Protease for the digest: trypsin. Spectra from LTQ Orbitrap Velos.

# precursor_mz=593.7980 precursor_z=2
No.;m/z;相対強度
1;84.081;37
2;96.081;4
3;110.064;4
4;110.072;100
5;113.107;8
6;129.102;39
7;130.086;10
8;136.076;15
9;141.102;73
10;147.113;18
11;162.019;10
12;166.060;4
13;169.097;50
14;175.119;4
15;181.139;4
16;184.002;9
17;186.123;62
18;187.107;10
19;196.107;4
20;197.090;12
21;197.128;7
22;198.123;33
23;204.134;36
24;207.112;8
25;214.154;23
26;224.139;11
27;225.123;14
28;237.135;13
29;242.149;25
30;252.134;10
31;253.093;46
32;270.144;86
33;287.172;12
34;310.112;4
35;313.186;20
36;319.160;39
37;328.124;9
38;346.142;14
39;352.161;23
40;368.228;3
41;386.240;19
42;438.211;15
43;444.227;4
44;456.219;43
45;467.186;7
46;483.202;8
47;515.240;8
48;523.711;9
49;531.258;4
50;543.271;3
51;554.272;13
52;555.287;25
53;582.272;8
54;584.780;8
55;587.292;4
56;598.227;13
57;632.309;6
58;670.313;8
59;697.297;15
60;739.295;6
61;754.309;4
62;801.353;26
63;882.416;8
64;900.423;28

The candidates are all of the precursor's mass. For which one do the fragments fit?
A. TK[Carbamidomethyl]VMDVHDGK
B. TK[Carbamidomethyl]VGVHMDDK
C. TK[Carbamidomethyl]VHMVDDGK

Candidate A: TK[Carbamidomethyl]VMDVHDGK.

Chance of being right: 0.90
Labelled peaks: 147.113: y1, 204.134: y2, 319.160: y3, 456.219: y4, 555.287: y5, 670.313: y6, 801.353: y7, 900.423: y8, 543.271: y9^2, 287.172: b2, 386.240: b3, 632.309: b5, 129.102: y1-18, 130.086: y1-17, 186.123: y2-18, 187.107: y2-17, 438.211: y4-18, 882.416: y8-18, 270.144: b2-17, 368.228: b3-18, 237.135: internal VH, 253.093: internal HD, 310.112: internal HDG, 346.142: internal VMD, 352.161: internal DVH, 467.186: internal DVHD, 483.202: internal MDVH, 531.258: internal K[Carbamidomethyl]VMD, 84.081: imm(K-17), 110.072: imm(H)